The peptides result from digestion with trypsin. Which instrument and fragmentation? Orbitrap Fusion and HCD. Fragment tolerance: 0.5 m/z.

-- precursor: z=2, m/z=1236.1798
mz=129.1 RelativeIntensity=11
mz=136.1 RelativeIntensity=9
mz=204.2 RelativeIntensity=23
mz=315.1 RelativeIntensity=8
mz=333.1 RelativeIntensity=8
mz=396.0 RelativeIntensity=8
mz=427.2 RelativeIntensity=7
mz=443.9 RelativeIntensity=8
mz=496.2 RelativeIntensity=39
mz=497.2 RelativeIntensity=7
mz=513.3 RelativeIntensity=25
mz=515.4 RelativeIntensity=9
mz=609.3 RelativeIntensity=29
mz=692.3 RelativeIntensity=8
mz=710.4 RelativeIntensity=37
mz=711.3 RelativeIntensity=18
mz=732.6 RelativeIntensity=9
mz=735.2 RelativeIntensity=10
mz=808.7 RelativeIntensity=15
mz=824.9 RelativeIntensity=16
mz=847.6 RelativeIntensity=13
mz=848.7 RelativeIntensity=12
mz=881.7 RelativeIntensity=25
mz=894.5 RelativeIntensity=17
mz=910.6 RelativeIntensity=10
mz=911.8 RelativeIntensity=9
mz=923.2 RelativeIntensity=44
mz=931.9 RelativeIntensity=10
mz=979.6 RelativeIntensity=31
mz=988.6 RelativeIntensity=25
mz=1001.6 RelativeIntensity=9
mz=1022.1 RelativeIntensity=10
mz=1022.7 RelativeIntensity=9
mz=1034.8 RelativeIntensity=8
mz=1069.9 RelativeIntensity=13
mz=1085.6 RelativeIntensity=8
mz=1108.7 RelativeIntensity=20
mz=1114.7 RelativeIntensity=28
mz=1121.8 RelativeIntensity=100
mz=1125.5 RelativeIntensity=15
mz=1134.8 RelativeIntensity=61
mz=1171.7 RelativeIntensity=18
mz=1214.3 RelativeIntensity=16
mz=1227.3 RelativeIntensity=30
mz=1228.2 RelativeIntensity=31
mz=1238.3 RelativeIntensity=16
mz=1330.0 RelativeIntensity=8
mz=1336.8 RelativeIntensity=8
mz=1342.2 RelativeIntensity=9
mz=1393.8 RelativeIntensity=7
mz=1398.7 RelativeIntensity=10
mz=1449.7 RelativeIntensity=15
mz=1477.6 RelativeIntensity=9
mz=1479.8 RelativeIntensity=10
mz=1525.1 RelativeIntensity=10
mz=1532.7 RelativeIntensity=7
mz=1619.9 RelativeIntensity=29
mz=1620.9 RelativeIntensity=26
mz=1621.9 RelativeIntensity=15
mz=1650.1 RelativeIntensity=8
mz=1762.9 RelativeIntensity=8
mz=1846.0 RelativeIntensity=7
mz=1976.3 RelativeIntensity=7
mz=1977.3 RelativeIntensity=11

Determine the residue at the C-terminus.
Lysine, symbol K.

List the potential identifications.
TKPVAGSLRPEEALQALTIYEGK - 0.99

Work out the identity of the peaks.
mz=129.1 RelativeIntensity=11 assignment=y1-H2O
mz=136.1 RelativeIntensity=9 assignment=imm Y
mz=204.2 RelativeIntensity=23 assignment=y2
mz=315.1 RelativeIntensity=8 assignment=y3-H2O
mz=333.1 RelativeIntensity=8 assignment=y3
mz=396.0 RelativeIntensity=8 assignment=?
mz=427.2 RelativeIntensity=7 assignment=?
mz=443.9 RelativeIntensity=8 assignment=?
mz=496.2 RelativeIntensity=39 assignment=y4
mz=497.2 RelativeIntensity=7 assignment=?
mz=513.3 RelativeIntensity=25 assignment=?
mz=515.4 RelativeIntensity=9 assignment=?
mz=609.3 RelativeIntensity=29 assignment=y5
mz=692.3 RelativeIntensity=8 assignment=y6-H2O
mz=710.4 RelativeIntensity=37 assignment=y6
mz=711.3 RelativeIntensity=18 assignment=y6 M+1
mz=732.6 RelativeIntensity=9 assignment=?
mz=735.2 RelativeIntensity=10 assignment=?
mz=808.7 RelativeIntensity=15 assignment=?
mz=824.9 RelativeIntensity=16 assignment=?
mz=847.6 RelativeIntensity=13 assignment=?
mz=848.7 RelativeIntensity=12 assignment=?
mz=881.7 RelativeIntensity=25 assignment=b17 2+
mz=894.5 RelativeIntensity=17 assignment=y8
mz=910.6 RelativeIntensity=10 assignment=b9
mz=911.8 RelativeIntensity=9 assignment=?
mz=923.2 RelativeIntensity=44 assignment=b18-H2O 2+
mz=931.9 RelativeIntensity=10 assignment=?
mz=979.6 RelativeIntensity=31 assignment=a10
mz=988.6 RelativeIntensity=25 assignment=?
mz=1001.6 RelativeIntensity=9 assignment=?
mz=1022.1 RelativeIntensity=10 assignment=?
mz=1022.7 RelativeIntensity=9 assignment=?
mz=1034.8 RelativeIntensity=8 assignment=?
mz=1069.9 RelativeIntensity=13 assignment=?
mz=1085.6 RelativeIntensity=8 assignment=?
mz=1108.7 RelativeIntensity=20 assignment=?
mz=1114.7 RelativeIntensity=28 assignment=?
mz=1121.8 RelativeIntensity=100 assignment=y21 2+
mz=1125.5 RelativeIntensity=15 assignment=?
mz=1134.8 RelativeIntensity=61 assignment=b21 2+
mz=1171.7 RelativeIntensity=18 assignment=?
mz=1214.3 RelativeIntensity=16 assignment=?
mz=1227.3 RelativeIntensity=30 assignment=parent-H2O 2+
mz=1228.2 RelativeIntensity=31 assignment=?
mz=1238.3 RelativeIntensity=16 assignment=?
mz=1330.0 RelativeIntensity=8 assignment=?
mz=1336.8 RelativeIntensity=8 assignment=b13
mz=1342.2 RelativeIntensity=9 assignment=?
mz=1393.8 RelativeIntensity=7 assignment=?
mz=1398.7 RelativeIntensity=10 assignment=?
mz=1449.7 RelativeIntensity=15 assignment=b14
mz=1477.6 RelativeIntensity=9 assignment=?
mz=1479.8 RelativeIntensity=10 assignment=?
mz=1525.1 RelativeIntensity=10 assignment=?
mz=1532.7 RelativeIntensity=7 assignment=?
mz=1619.9 RelativeIntensity=29 assignment=?
mz=1620.9 RelativeIntensity=26 assignment=?
mz=1621.9 RelativeIntensity=15 assignment=?
mz=1650.1 RelativeIntensity=8 assignment=?
mz=1762.9 RelativeIntensity=8 assignment=?
mz=1846.0 RelativeIntensity=7 assignment=b18-NH3
mz=1976.3 RelativeIntensity=7 assignment=b19
mz=1977.3 RelativeIntensity=11 assignment=?